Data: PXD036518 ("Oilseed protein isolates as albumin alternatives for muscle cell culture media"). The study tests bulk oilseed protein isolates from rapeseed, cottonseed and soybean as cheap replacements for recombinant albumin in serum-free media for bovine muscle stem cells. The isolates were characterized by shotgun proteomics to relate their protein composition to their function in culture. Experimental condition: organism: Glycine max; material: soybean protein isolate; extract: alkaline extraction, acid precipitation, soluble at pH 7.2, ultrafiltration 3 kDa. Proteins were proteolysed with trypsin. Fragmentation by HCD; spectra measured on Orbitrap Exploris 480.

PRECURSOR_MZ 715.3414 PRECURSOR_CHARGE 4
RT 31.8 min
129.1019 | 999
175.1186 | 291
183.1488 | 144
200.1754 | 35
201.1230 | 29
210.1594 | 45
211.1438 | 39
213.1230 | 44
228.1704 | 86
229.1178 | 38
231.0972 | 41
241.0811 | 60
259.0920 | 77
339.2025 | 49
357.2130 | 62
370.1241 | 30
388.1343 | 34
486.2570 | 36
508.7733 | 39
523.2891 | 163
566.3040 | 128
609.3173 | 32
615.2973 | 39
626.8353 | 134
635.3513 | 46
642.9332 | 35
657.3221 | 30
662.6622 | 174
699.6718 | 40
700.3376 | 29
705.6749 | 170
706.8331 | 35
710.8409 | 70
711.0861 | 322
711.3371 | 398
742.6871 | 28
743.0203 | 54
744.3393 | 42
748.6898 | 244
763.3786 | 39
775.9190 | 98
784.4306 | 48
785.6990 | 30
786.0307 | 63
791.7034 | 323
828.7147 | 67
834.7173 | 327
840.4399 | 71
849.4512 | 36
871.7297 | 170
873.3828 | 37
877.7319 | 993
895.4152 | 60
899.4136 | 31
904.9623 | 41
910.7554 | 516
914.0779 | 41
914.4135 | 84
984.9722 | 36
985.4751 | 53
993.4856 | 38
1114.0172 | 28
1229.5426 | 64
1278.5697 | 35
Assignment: KVEEEEEC[Carbamidomethyl]EEGQIPRPRPQHPER
Confidence: very high, 99%
Mods: carbamidomethylation on C8
Intensity explained: 73%
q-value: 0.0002
Cleavage: one end was not made by the enzyme
Assignments: 175.1186 is y1, 200.1754 is a2, 201.1230 is internal VE-CO, 210.1594 is b2-H2O, 211.1438 is b2-NH3, 228.1704 is b2, 229.1178 is internal VE, 231.0972 is internal EE-CO, 241.0811 is internal EE-H2O, 259.0920 is internal EE, 339.2025 is b3-H2O, 357.2130 is b3, 370.1241 is internal EEE-H2O, 388.1343 is internal EEE, 486.2570 is b4, 508.7733 is y8++, 523.2891 is y13+++, 566.3040 is y14+++, 609.3173 is y15+++, 615.2973 is b5, 626.8353 is y10-NH3++, 635.3513 is y10++, 662.6622 is y16+++, 705.6749 is y17+++, 710.8409 is prec-H2O++++, 711.0861 is prec-NH3++++, 711.3371 is prec-NH3++++ 13C, 744.3393 is b6, 748.6898 is y18+++, 763.3786 is y6, 775.9190 is y13-NH3++, 784.4306 is y13++, 791.7034 is y19+++, 834.7173 is y20+++, 840.4399 is y14-NH3++, 873.3828 is b7, 877.7319 is y21+++, 895.4152 is b22+++, 904.9623 is y15-NH3++, 910.7554 is y22+++, 984.9722 is y16-NH3++, 985.4751 is y16-NH3++ 13C, 993.4856 is y16++, 1114.0172 is y18-NH3++